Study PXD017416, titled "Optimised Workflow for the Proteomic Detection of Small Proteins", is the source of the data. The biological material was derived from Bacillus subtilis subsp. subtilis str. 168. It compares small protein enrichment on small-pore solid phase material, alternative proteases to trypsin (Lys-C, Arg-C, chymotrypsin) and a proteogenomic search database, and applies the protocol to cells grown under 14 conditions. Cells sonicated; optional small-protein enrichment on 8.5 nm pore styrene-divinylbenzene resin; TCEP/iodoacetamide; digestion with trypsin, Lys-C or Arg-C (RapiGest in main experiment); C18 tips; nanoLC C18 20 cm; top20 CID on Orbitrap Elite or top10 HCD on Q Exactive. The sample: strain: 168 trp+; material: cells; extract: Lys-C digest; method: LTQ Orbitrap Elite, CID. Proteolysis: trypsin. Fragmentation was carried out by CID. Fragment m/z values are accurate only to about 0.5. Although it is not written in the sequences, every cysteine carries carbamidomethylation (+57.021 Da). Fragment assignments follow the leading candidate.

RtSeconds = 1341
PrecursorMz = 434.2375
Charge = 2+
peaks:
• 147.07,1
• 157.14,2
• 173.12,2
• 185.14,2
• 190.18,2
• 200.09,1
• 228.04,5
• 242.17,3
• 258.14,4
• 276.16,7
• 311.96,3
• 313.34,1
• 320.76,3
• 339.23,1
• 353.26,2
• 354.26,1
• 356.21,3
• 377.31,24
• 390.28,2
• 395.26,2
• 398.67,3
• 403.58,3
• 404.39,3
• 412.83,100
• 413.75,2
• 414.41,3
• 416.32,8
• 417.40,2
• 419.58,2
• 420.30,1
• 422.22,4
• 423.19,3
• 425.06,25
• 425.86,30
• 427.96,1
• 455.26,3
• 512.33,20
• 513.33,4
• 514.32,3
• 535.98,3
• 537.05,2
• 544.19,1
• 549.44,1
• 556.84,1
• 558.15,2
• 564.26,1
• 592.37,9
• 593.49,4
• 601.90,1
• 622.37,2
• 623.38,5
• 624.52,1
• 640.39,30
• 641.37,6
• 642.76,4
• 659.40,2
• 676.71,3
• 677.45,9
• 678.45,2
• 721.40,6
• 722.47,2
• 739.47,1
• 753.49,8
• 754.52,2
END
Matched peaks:
* 640.39 = y(5)+
* 425.06 = parent-H2O++
* 377.31 = y(6)++
* 512.33 = y(4)+
* 592.37 = b(5)+
* 753.49 = y(6)+
* 276.16 = y(2)+
* 641.37 = y(5)+ 13C
* 721.40 = b(6)+
* 623.38 = y(5)-NH3+
* 513.33 = y(4)+ 13C
* 258.14 = y(2)-H2O+
* 593.49 = b(5)+ 13C
* 356.21 = b(3)+
* 320.76 = y(5)++
* 455.26 = b(4)+
* 622.37 = y(5)-H2O+
* 722.47 = b(6)+ 13C
* 754.52 = y(6)+ 13C
* 624.52 = y(5)-NH3+ 13C
Assignment: [+43.0058]-AIQVHEK [85%]
Molecular formula: C37H62N12O12
Monoisotopic mass: 866.4610 Da
Precursor mass error: -0.7 ppm
Bond coverage: 6 of 6
From protein: Polyribonucleotide nucleotidyltransferase (pnp, P50849)
Location: 257-263
Precursor neutral mass: 866.460 Da
Stretches of unproven order: none